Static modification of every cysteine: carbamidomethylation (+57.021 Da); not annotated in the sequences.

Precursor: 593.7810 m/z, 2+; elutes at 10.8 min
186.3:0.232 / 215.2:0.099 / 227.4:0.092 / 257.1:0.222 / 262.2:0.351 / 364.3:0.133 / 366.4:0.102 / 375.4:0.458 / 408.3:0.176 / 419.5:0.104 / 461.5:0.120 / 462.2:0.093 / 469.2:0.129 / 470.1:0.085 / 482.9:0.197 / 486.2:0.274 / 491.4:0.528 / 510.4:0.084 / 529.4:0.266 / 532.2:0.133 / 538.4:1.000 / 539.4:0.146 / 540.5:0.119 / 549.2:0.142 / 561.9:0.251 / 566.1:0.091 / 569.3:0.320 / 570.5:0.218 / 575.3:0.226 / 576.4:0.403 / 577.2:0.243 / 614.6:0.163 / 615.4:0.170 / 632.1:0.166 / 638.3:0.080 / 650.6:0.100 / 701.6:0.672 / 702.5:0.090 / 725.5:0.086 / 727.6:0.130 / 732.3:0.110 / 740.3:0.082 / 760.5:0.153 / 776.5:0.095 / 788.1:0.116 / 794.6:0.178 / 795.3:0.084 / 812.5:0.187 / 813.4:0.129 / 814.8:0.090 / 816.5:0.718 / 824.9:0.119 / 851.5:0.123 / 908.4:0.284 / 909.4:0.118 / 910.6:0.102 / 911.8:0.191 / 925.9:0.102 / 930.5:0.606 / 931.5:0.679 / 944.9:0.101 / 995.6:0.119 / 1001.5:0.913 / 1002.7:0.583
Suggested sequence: GQANDYYLSR
ID confidence: high
Modified residues: none
Molecular formula: C51H75N15O18
Calculated monoisotopic mass: 1185.5415 Da
Precursor error: +5.0 ppm
Measured neutral mass: 1185.547 Da
Fragment ions: b2 186.3, b3 257.1, y2 262.2, y3 375.4, b5-17 469.2, b5 486.2, y4 538.4, y4 M+1 539.4, y5 701.6, y5 M+1 702.5, b7-17 795.3, b7 812.5, y6 816.5, b8-17 908.4, b8-17 M+1 909.4, y7 930.5, b9-17 995.6, y8 1001.5, y8 M+1 1002.7

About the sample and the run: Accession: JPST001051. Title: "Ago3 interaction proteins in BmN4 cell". Biological source: Bombyx mori. The sample: strain: BmN4; material: cell lysate; extract: anti-Ago3 immunoprecipitate. For digestion, trypsin was used. Spectra from LTQ Orbitrap Velos, fragmentation method CID. MS2 resolution: low (0.5 m/z tolerance).